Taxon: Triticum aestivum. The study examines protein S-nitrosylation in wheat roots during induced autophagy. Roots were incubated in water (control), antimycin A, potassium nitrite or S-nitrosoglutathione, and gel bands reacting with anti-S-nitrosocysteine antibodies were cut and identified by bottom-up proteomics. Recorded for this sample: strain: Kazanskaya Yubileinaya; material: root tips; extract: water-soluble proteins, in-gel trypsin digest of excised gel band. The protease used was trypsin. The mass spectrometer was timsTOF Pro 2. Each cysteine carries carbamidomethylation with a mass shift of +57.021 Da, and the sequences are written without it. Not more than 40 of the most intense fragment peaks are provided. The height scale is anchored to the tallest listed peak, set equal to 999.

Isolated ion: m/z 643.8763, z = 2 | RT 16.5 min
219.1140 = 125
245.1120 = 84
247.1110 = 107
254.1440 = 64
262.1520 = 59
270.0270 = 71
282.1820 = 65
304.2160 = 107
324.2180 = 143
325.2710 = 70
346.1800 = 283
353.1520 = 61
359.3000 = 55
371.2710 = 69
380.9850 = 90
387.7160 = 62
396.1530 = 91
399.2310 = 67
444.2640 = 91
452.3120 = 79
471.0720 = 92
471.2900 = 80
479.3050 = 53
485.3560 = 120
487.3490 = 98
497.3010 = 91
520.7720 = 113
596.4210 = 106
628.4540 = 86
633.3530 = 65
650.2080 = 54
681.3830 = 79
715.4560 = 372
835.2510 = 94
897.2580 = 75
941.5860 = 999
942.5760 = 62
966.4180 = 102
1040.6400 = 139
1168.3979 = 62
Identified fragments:
a2	219.1140
b2	247.1110
b3-64	282.1820
b3	346.1800
y8^2	471.2900
y5	628.4540
y8	941.5860
y9	1040.6400
Rank 1: M(ox)VVPESVLLKR
Reliability: fairly high
Formula: C57H103N15O16S; Theoretical neutral mass: 1285.7428 Da; Intensity explained: 39%; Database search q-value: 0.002; Protein: Uncharacterized protein (LOC123123313, A0A3B6MZQ3); Taxon: Triticum aestivum; Measured neutral mass: 1285.738 Da; Order not shown by the fragments: M1-V2, P4-S6, V7-R11